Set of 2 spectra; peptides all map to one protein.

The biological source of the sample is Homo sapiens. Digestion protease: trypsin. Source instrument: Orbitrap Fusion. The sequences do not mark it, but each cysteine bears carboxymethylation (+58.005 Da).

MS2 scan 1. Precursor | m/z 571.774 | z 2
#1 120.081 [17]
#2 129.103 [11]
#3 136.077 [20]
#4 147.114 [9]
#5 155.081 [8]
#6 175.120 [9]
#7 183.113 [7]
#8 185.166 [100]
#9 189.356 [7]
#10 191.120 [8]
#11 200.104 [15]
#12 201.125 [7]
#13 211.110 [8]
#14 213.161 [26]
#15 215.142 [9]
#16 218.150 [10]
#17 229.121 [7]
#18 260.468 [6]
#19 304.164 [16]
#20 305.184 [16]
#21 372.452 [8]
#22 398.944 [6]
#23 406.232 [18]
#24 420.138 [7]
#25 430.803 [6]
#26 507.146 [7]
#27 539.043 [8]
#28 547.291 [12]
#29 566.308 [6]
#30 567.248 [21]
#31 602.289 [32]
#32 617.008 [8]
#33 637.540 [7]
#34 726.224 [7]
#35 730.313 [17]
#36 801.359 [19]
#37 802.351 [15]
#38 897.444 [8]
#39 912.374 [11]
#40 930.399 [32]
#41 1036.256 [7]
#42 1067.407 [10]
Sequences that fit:
1) VIEAYCTSAK (confidence 0.99)
Peaks accounted for: 147.114 [y1], 218.150 [y2], 305.184 [y3], 406.232 [y4], 567.248 [y5], 730.313 [y6], 930.399 [y8], 213.161 [b2], 129.103 [y1-H2O], 201.125 [y2-NH3], 912.374 [y8-H2O], 185.166 [a2], 136.077 [immonium Y]

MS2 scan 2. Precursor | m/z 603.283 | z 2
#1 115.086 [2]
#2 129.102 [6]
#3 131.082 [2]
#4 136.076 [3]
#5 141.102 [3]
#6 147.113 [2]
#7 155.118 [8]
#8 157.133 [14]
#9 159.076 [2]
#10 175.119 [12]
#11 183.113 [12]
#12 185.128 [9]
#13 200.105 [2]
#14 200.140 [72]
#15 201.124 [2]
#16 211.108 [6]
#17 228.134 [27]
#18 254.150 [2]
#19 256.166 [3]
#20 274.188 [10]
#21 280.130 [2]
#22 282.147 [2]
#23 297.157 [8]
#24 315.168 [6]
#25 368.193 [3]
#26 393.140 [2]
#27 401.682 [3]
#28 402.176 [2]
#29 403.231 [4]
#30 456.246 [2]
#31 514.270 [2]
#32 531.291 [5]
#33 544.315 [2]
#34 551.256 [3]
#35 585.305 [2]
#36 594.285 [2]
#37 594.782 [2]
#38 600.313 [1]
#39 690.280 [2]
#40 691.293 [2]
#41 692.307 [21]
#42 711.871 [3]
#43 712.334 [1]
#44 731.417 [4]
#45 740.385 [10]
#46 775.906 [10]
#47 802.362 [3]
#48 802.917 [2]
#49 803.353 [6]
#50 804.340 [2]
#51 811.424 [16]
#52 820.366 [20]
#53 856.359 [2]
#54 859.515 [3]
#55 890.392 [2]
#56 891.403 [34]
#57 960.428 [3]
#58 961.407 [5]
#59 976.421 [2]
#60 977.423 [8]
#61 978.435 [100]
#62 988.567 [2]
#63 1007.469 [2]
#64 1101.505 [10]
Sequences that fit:
1) NLSAQCQEVR (confidence 0.99)
Peaks accounted for: 175.119 [y1], 274.188 [y2], 403.231 [y3], 531.291 [y4], 692.307 [y5], 820.366 [y6], 891.403 [y7], 978.435 [y8], 228.134 [b2], 315.168 [b3], 802.362 [y6-H2O], 401.682 [y6-H2O++], 402.176 [y6-NH3++], 960.428 [y8-H2O], 961.407 [y8-NH3], 211.108 [b2-NH3], 297.157 [b3-H2O], 368.193 [b4-H2O], 200.140 [a2], 594.285 [precursor-H2O++], 131.082 [internal-SA-CO], 159.076 [internal-SA], 183.113 [internal-LS-H2O], 200.105 [internal-AQ], 201.124 [internal-LS], 594.782 [precursor-H2O++ M+1]

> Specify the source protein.
Rho guanine nucleotide exchange factor 7 (ARHGEF7, Q14155).

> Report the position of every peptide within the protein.
NLSAQCQEVR (443-452), VIEAYCTSAK (716-725).

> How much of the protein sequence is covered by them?
Coverage by residue: 20 of 803 (2%).